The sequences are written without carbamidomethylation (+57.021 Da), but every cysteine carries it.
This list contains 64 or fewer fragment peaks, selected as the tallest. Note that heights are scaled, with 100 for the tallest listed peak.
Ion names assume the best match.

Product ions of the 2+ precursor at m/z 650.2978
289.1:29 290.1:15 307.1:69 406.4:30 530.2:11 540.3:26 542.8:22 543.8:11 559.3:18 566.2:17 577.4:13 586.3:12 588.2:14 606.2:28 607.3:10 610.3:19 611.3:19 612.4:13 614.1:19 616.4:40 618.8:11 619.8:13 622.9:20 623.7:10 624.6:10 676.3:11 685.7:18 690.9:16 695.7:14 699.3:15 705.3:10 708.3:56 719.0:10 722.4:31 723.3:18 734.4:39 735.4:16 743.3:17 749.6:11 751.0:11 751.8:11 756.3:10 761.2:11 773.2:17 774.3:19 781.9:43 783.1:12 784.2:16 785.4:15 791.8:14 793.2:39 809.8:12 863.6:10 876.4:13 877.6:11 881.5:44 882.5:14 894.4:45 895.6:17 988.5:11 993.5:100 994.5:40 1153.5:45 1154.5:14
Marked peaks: 307.1 y2 +CQ, 606.2 y5 +SIV, 734.4 y6 +K, 881.5 y7 +F, 566.2 b5, 894.4 b8 +KSI, 993.5 b9 +V, 1153.5 b10 +C, 289.1 y2-H2O, 588.2 y5-H2O, 676.3 b6-H2O, 876.4 b8-H2O, 607.3 y5 M+1, 735.4 y6 M+1, 882.5 y7 M+1, 895.6 b8 M+1, 994.5 b9 M+1, 1154.5 b10 M+1
Best candidate: DSSEFKSIVCQ
Estimated confidence: 99%
PTMs: only the fixed ones | Theoretical neutral mass: 1298.5813 Da | Precursor error: -0.2 ppm | Species: Schizosaccharomyces pombe | Residues the ladder does not order: D1-E4, S7-I8

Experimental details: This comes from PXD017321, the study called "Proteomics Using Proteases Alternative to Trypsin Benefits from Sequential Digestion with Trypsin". Sample from Schizosaccharomyces pombe OY26. Spectra were recorded on LTQ Orbitrap Elite using CID fragmentation. Expect fragment mass errors of up to 0.5 m/z.